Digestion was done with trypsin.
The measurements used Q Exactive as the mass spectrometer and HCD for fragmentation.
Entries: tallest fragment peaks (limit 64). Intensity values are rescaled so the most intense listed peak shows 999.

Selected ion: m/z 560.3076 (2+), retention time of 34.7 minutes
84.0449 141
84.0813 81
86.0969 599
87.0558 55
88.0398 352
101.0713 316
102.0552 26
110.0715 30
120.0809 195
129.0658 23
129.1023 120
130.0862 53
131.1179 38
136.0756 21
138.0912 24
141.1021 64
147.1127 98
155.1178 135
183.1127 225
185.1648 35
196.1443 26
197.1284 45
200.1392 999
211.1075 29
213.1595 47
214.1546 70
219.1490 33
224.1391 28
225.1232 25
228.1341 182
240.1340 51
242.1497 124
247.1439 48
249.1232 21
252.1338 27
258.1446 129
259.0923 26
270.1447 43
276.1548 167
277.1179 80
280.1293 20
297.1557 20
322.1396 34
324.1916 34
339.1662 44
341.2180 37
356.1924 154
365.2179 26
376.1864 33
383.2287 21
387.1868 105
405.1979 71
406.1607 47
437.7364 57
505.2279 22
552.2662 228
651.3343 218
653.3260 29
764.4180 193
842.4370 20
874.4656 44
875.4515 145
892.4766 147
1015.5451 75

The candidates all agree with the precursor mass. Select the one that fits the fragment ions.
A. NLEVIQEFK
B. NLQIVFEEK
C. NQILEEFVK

B = NLQIVFEEK. Matched b and y fragment ions: 3 for A, 9 for B and 4 for C.

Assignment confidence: 99%
Peak identities: {"a2": 200.1392, "immonium L/I": 86.0969, "immonium Q": 101.0713, "y4": 552.2662, "y5": 651.3343, "immonium F": 120.0809, "y6": 764.4180, "b2": 228.1341, "y2": 276.1548, "b3": 356.1924, "y7": 892.4766, "y7-NH3": 875.4515, "immonium E-H2O": 84.0449, "y2-H2O": 258.1446, "int LQ": 242.1497, "y1-H2O": 129.1023, "y3-H2O": 387.1868, "y1": 147.1127, "immonium K-NH3": 84.0813, "int FE": 277.1179, "y3": 405.1979, "int LQ-CO": 214.1546, "y7-H2O++": 437.7364, "a1": 87.0558, "y1-NH3": 130.0862, "int VF": 247.1439, "int IV": 213.1595, "int FEE": 406.1607, "b3-NH3": 339.1662, "y7-H2O": 874.4656, "int QIV": 341.2180, "int IV-CO": 185.1648, "int VF-CO": 219.1490, "int VFE": 376.1864, "b2-NH3": 211.1075, "immonium E": 102.0552, "int EE": 259.0923, "int VFEE": 505.2279, "int FE-CO": 249.1232}